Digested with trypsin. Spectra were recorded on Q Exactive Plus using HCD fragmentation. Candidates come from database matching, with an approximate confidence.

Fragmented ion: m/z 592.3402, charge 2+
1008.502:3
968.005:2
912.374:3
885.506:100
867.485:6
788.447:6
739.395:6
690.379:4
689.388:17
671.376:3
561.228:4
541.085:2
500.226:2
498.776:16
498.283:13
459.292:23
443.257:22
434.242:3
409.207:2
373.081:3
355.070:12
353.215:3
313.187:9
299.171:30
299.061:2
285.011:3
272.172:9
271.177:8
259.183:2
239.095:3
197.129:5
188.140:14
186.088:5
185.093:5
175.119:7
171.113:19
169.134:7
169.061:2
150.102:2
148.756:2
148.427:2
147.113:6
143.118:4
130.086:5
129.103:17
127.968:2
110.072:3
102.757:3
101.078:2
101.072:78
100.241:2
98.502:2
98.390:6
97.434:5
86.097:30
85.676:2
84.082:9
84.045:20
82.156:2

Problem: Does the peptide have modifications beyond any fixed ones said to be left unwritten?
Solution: None to report.

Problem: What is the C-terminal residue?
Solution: The residue is lysine (K).

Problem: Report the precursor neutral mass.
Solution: Taking the proton mass 1.00728 off the m/z and then multiplying by 2 gives 1182.666 Da.

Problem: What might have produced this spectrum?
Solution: {"LGQPVTEPSKK": "near certain"}

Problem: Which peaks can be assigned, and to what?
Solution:
84.045 immonium E-H2O
84.082 immonium K-NH3
86.097 immonium L/I
101.072 immonium Q
129.103 y(1)-H2O
130.086 y(1)-NH3
143.118 a(2)
147.113 y(1)
169.134 int(PV-CO)
171.113 b(2)
185.093 int(PS)
186.088 int(GQ)
197.129 int(PV)
271.177 a(3)
299.171 b(3)
313.187 int(PSK)
443.257 y(8) 2+
459.292 y(4)
498.283 y(9)-H2O 2+
498.776 y(9)-NH3 2+
671.376 y(6)-H2O
689.388 y(6)
788.447 y(7)
885.506 y(8)

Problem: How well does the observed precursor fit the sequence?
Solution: Since the calculated m/z is 592.3377, the error works out to +4.2 ppm.

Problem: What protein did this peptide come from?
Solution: Zinc finger CW-type PWWP domain protein 1 (Zcwpw1, Q6IR42), residues 176 to 186.

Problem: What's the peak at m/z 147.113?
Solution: The m/z 147.113 peak is y(1), meaning the last residue (K), charge 1+.